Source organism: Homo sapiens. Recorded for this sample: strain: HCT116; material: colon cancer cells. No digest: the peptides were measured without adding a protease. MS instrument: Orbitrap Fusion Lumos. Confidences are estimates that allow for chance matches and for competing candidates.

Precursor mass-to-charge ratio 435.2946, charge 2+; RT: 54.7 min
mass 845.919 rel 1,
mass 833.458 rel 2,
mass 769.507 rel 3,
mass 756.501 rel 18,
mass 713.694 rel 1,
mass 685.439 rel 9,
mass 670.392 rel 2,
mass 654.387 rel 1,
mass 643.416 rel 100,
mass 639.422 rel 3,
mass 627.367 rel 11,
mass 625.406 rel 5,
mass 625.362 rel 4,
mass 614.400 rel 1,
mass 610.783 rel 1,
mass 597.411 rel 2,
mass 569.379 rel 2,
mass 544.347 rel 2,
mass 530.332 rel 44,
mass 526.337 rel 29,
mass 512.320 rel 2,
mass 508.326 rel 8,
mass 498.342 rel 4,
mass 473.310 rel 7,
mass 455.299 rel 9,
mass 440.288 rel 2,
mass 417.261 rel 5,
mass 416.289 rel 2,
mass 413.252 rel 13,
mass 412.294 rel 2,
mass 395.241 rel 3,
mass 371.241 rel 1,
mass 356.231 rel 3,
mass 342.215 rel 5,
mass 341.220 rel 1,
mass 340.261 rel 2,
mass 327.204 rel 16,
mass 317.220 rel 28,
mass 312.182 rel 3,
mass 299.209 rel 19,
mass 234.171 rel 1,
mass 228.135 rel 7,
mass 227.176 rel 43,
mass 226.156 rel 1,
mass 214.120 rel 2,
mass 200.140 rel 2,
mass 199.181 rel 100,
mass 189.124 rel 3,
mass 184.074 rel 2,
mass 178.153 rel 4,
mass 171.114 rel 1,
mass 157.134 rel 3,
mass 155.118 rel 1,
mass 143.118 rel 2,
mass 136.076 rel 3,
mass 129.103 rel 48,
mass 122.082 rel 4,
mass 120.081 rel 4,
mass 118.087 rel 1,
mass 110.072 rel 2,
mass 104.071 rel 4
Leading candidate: IILGGVKAV
Certainty: 99%
Modifications: none
Chemical formula: C41H76N10O10
Monoisotopic mass: 868.5746 Da
Mass error: +0.1 ppm
Explained intensity: 66%
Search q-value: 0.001
Order taken from the database: none
Annotated peaks:
  118.09 y1
  171.11 y2-H2O
  189.12 y2
  199.18 a2
  200.14 internal KA
  214.12 internal GGV
  227.18 b2
  228.14 internal LGG
  299.21 y3-H2O
  317.22 y3
  327.20 internal LGGV
  340.26 b3
  341.22 internal ILGG
  342.22 internal GGVK
  356.23 internal GVKA
  416.29 y4
  473.31 y5
  530.33 y6
  643.42 y7
  756.50 y8